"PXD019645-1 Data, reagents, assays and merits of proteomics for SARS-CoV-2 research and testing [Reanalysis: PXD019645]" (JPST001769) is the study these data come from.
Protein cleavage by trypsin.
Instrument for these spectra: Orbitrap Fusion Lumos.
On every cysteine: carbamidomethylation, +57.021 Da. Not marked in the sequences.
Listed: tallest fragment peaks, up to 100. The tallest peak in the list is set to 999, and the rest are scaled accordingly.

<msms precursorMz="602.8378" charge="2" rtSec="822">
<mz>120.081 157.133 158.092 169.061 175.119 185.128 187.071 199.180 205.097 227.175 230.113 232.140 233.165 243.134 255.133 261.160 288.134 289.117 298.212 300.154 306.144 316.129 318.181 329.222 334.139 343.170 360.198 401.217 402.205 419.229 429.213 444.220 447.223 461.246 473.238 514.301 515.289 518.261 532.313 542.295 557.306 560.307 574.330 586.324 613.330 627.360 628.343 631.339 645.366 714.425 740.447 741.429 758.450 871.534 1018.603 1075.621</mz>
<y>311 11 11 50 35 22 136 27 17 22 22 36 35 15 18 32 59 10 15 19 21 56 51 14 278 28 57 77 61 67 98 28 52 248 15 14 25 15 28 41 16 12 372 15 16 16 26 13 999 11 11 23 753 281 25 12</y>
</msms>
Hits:
* EGFLLALTQGR | very high, 99%
Modifications: none; Chemical formula: C54H89N15O16; Error: -0.1 ppm; Intensity explained: 92%; Bond coverage: 10 of 10
Peak annotations: 120.08 (imm. F), 157.13 (int(LA-CO)), 158.09 (y1-NH3), 169.06 (b2-H2O), 175.12 (y1), 185.13 (int(LA)), 187.07 (b2), 199.18 (int(LL-CO)), 205.10 (int(GF)), 227.18 (int(LL)), 230.11 (int(TQ)), 232.14 (y2), 233.17 (int(FL-CO)), 261.16 (int(FL)), 298.21 (int(LLA)), 306.14 (a3), 316.13 (b3-H2O), 318.18 (int(GFL)), 334.14 (b3), 343.17 (y3-NH3), 360.20 (y3), 419.23 (a4), 429.21 (b4-H2O), 444.22 (y4-NH3), 447.22 (b4), 461.25 (y4), 532.31 (a5), 542.30 (b5-H2O), 557.31 (y5-NH3), 560.31 (b5), 574.33 (y5), 613.33 (b6-H2O), 627.36 (y6-H2O), 628.34 (y6-NH3), 631.34 (b6), 645.37 (y6), 740.45 (y7-H2O), 741.43 (y7-NH3), 758.45 (y7), 871.53 (y8), 1018.60 (y9), 1075.62 (y10)